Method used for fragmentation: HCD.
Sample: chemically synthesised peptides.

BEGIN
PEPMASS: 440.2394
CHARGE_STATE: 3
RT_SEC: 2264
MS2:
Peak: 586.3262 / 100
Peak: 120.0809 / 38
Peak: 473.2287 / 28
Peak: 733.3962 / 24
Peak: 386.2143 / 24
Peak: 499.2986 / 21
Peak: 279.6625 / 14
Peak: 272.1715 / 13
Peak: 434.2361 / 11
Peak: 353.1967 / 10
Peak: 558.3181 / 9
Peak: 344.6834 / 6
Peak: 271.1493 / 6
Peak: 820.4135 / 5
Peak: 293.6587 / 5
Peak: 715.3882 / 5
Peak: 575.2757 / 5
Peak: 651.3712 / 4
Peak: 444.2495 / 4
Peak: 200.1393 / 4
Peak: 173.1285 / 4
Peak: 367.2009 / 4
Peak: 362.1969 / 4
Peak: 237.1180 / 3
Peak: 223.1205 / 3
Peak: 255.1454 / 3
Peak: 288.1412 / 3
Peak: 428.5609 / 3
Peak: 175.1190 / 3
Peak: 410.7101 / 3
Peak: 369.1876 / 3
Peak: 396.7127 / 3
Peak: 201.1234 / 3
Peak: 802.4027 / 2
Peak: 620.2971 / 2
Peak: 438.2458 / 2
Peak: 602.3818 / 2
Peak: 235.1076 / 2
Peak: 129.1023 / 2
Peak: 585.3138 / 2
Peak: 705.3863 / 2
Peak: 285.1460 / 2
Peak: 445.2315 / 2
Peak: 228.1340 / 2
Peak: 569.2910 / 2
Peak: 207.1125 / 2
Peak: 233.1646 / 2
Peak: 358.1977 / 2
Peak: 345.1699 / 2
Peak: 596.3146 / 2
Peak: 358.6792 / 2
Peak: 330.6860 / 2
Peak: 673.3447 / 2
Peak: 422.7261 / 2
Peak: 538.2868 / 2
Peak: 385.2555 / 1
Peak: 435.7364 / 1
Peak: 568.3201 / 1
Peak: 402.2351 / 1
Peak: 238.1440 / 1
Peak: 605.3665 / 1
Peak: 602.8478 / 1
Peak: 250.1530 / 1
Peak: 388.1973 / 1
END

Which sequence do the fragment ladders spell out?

Charge 3+ and m/z 440.2394 put the neutral mass of the precursor at 1317.696 Da.

y ions, from the C-terminus, starting at water plus a proton (19.018):
y1 175.1190: +156.1012 = R
y2 272.1715: +97.0525 = P
y3 386.2143: +114.0428 = N
y4 499.2986: +113.0843 = L/I
y5 586.3262: +87.0276 = S
y6 733.3962: +147.0700 = F
Between the last y ion and the whole peptide (MH+): 585.31 = an unassigned stretch

b ladder, read from the N-terminal end, beginning with a proton (1.007):
b(n) 345.1699: +344.1626 = an unassigned stretch
b(n) 473.2287: +128.0588 = Q
b(n) 820.4135: +347.1848 = an unassigned stretch

b 473.2287 plus y 733.3962 differs from the neutral mass plus two protons by 113.09 = L/I

Combined: [344.1626]QLFSLNPR. These steps give only the mass of each gap. Read L as L or I.

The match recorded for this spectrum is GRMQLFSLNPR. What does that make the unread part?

The gap of 344.1626 is GRM, calculated 344.163.
Whole peptide: calculated 1317.698 Da, measured 1317.696.

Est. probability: 0.99
Peak assignments:
- 175.12: y1
- 272.17: y2
- 386.21: y3
- 499.30: y4
- 250.15: y4(2+)
- 586.33: y5
- 733.40: y6
- 345.17: b3
- 473.23: b4
- 237.12: b4(2+)
- 293.66: b5(2+)
- 820.41: b7
- 410.71: b7(2+)
- 255.15: y2-NH3
- 369.19: y3-NH3
- 568.32: y5-H2O
- 715.39: y6-H2O
- 358.20: y6-H2O(2+)
- 569.29: b5-NH3
- 285.15: b5-NH3(2+)
- 358.68: b6-NH3(2+)
- 802.40: b7-H2O
- 445.23: a4
- 434.24: prec-H2O(3+)
- 173.13: internal SL-CO
- 200.14: internal LN-CO
- 201.12: internal SL
- 207.11: internal FS-CO
- 228.13: internal LN
- 235.11: internal FS
- 120.08: imm(F)